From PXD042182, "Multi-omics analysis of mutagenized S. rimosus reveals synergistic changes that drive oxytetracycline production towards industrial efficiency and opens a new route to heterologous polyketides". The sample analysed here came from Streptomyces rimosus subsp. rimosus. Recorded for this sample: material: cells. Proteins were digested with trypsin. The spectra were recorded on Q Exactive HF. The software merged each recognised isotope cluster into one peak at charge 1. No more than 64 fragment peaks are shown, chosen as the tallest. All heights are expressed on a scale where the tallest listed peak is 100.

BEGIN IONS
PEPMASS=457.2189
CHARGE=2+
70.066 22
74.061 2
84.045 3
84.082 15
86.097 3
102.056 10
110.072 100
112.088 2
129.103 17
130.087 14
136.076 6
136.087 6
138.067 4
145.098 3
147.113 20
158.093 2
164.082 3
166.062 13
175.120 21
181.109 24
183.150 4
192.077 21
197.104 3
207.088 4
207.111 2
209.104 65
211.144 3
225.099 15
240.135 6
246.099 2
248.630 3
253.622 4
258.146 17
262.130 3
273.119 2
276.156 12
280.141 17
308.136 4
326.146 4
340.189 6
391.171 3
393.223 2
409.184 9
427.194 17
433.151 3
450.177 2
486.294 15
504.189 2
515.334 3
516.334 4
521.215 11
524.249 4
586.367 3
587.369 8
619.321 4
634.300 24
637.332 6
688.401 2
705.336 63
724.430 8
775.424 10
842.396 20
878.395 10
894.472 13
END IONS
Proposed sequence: AHALAC(+57.02)DR, 0.99
Chemical formula: C36H60N14O12S
Matched intensity: 50%
Source protein: Phosphoribosylamine--glycine ligase (purD, A0ABY3Z2V5)
Taxon: Streptomyces rimosus
Annotation:
- 86.10: imm(L/I)
- 110.07: imm(H)
- 112.09: imm(R-NH3)
- 158.09: y1-NH3
- 175.12: y1
- 181.11: a2
- 209.10: b2
- 262.13: b3-H2O
- 273.12: y2-NH3
- 280.14: b3
- 393.22: b4
- 433.15: y3-NH3
- 450.18: y3
- 504.19: y4-NH3
- 521.22: y4
- 634.30: y5
- 705.34: y6
- 842.40: y7